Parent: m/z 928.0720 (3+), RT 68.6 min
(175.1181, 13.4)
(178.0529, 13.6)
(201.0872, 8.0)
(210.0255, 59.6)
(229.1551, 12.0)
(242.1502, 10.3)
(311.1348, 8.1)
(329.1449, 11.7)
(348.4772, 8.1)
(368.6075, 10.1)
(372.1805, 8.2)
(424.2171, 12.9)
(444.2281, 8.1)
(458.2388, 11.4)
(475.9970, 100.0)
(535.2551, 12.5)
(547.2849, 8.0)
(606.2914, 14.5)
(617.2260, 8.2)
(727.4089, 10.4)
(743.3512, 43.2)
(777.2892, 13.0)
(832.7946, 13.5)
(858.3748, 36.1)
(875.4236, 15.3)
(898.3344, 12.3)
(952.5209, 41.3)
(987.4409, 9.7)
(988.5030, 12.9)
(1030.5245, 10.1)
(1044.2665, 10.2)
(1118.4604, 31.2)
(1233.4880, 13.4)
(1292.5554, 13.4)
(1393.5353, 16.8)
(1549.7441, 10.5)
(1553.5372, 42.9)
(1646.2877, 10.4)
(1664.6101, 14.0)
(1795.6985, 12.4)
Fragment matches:
* 201.0872 = internal EA
* 229.1551 = y2-NH3
* 242.1502 = internal LQ
* 311.1348 = internal AEQ-H2O
* 329.1449 = internal AEQ
* 372.1805 = y6²⁺
* 458.2388 = b4-H2O
* 535.2551 = y4
* 547.2849 = b5
* 606.2914 = y5
* 743.3512 = y6
* 777.2892 = y12²⁺
* 832.7946 = y13-NH3²⁺
* 858.3748 = y7
* 875.4236 = b8
* 988.5030 = b9
* 1118.4604 = y9
* 1233.4880 = y10
* 1393.5353 = y11
* 1549.7441 = b13
* 1553.5372 = y12
* 1664.6101 = y13-NH3
Best match: FAKEAEQALLQC(cam)C(cam)DMEDHAEC(cam)VK, 0.99
Mods: carbamidomethylation on C12, carbamidomethylation on C13 and carbamidomethylation on C21
Monoisotopic mass: 2781.1867 Da
Error: +2.7 ppm
Backbone bonds with an ion: 11 of 22
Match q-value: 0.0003
Measured neutral mass: 2781.194 Da

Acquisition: Sample species: Salmo salar. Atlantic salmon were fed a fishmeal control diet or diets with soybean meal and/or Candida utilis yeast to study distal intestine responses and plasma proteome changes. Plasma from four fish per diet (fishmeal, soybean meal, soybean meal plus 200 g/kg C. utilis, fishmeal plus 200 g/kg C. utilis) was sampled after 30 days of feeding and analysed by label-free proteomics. Cleaved with trypsin. Recorded on Q Exactive.